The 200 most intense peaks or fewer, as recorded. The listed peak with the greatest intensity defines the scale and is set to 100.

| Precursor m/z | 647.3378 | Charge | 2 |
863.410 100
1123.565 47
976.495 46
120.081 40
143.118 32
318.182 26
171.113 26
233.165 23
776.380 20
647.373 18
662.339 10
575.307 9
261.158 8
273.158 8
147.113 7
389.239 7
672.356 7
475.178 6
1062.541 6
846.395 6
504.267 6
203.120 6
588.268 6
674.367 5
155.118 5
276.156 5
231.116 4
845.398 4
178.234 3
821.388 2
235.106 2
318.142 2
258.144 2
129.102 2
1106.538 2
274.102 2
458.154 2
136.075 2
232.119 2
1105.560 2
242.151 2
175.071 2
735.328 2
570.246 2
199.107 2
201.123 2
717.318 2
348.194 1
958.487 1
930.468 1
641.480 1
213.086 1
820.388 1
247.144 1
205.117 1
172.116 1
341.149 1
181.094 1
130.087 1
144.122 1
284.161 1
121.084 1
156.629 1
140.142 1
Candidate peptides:
1. AVFLSNSADIEK 99%
Modifications: none
Chemical formula: C57H92N14O20
Theoretical neutral mass: 1292.6612 Da
Explained intensity: 79%
Bonds covered: 10 of 11
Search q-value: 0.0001
Source protein: Gamma-tubulin complex component (LOC113504168, A0A7E5WPR2)
Residues: 401-412
Protein's organism: Trichoplusia ni
Order taken from the database: A1-V2
Assigned peaks: 120.08 Imm-F; 121.08 Imm-F 13C; 129.10 y1-H2O+; 130.09 y1-NH3+; 143.12 a2+; 144.12 a2+ 13C; 147.11 y1+; 171.11 b2+; 172.12 b2+ 13C; 201.12 internal LS; 233.17 internal FL-CO; 247.14 internal VF; 258.14 y2-H2O+; 261.16 internal FL; 274.10 internal SAD; 276.16 y2+; 318.18 b3+; 348.19 internal FLS; 389.24 y3+; 504.27 y4+; 575.31 y5+; 662.34 y6+; 776.38 y7+; 845.40 y8-H2O+; 863.41 y8+; 958.49 y9-H2O+; 976.50 y9+; 1105.56 y10-H2O+; 1106.54 y10-NH3+; 1123.57 y10+

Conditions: Organisms in this study: Spodoptera frugiperda and Trichoplusia ni. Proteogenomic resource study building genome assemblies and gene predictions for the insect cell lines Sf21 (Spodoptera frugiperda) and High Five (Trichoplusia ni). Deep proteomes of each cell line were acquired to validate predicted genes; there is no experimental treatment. Recorded for this sample: strain: High Five; material: cells; extract: tryptic peptides, high pH reversed-phase prefractionated; method: MaxQuant Andromeda peak list, HCD FTMS. The peptides come from proteins digested with trypsin. Multiply charged fragments may be listed at their singly charged m/z, since the data were charge-deconvoluted.